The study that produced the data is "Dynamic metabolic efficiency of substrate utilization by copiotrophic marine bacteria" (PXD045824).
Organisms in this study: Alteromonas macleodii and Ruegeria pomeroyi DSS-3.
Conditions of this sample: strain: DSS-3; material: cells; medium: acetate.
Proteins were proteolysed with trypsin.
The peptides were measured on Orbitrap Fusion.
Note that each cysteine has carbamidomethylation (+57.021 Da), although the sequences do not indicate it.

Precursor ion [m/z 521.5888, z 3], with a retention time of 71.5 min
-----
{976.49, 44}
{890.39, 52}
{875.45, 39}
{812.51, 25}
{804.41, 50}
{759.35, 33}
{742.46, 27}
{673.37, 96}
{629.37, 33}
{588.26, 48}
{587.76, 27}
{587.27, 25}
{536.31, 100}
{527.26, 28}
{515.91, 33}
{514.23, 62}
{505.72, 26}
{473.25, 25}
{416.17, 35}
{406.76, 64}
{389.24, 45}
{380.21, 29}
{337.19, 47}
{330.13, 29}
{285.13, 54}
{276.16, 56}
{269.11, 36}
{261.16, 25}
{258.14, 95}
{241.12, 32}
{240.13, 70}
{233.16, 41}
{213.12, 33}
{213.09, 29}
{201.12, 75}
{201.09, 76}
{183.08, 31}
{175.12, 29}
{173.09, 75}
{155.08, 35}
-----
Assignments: 155.08 = int TA-H2O | 173.09 = int TA | 183.08 = int EA-H2O | 201.09 = int EA | 233.16 = int FL-CO | 240.13 = b(2)-H2O | 241.12 = b(2)-NH3 | 258.14 = b(2) | 261.16 = int FL | 269.11 = int MH | 276.16 = y(2) | 285.13 = b(5)-H2O++ | 330.13 = int EAE | 337.19 = y(5)++ | 389.24 = y(3) | 416.17 = int MHF | 505.72 = b(9)-NH3++ | 514.23 = b(9)++ | 515.91 = precursor-NH3+++ | 527.26 = int HFLE | 536.31 = y(4) | 587.27 = b(5) | 587.76 = b(10)++ | 673.37 = y(5) | 759.35 = b(7) | 804.41 = y(6) | 875.45 = y(7) | 890.39 = b(8) | 976.49 = y(8)
First choice: KEAEETAMHFLEK
Probability correct: 99%
Chemical formula: C68H107N17O23S | Cleavages seen: 8 of 12 | Protein: Glutamate/glutamine/aspartate/asparagine ABC transporter, ATP-binding protein (SPO0522, Q5LW21) | Protein's organism: Ruegeria pomeroyi | Residues whose order the peaks leave open: K1-E2, A3-E5, E12-K13